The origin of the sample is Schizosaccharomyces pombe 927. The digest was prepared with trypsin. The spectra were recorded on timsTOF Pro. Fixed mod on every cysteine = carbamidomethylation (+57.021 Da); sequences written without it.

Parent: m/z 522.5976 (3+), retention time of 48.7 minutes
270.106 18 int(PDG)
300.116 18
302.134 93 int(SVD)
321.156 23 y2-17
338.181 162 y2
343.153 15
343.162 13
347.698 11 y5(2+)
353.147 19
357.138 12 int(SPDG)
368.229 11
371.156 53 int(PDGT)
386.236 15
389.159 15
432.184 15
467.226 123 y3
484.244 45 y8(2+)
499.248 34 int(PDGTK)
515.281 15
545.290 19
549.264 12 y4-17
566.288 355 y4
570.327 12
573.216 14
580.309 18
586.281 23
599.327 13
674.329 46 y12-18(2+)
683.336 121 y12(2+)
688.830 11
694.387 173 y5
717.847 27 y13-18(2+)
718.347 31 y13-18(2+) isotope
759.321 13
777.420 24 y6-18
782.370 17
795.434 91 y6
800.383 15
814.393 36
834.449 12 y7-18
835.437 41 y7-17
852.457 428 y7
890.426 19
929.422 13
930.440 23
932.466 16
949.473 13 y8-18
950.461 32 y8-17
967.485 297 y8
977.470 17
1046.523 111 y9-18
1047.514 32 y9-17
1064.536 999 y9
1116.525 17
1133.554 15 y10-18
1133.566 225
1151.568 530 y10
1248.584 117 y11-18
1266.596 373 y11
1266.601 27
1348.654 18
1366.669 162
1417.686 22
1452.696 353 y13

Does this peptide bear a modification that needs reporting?
The answer is no.

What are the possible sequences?
ISVDSPDGTKVEYR - 0.99

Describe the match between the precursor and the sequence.
The calculated value is m/z 522.5984, and the resulting error is -1.5 ppm.

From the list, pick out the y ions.
y2, y3, y4, y5, y6, y7, y8, y9, y10, y11, y12 and y13.

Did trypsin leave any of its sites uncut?
n = 1; after K10.